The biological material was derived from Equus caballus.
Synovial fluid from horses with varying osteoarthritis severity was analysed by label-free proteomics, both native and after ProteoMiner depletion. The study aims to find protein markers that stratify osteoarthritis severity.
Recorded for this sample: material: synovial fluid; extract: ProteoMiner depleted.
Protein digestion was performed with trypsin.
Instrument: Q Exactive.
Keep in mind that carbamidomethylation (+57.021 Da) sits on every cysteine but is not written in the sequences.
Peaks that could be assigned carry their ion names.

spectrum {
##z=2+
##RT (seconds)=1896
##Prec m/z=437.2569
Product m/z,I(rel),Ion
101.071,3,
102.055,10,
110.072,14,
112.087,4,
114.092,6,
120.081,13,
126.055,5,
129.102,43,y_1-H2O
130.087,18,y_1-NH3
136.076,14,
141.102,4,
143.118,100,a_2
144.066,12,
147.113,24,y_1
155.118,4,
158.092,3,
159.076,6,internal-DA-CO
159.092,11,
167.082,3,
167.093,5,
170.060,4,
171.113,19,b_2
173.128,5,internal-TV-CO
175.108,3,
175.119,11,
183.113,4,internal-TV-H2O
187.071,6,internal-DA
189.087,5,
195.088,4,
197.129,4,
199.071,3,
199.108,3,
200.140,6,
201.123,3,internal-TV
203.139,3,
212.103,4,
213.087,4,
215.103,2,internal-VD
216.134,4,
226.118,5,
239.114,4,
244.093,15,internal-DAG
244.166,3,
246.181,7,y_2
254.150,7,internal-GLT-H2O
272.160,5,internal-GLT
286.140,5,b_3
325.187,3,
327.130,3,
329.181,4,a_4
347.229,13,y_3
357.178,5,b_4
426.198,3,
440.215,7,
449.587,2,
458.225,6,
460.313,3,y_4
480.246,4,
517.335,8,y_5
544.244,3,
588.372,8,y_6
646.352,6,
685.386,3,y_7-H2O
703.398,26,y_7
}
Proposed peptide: AVDAGLTVK
Probability: 0.99
Alternative assignments: -
Modifications: none | Molecular formula: C38H68N10O13 | Calculated monoisotopic mass: 872.4967 Da | From protein: Cytoplasmic aconitate hydratase (ACO1, A0A9L0STE1) | Protein positions: 573-581 | Organism: Equus caballus | Observed mass: 872.499 Da | Order taken from the database: A1-V2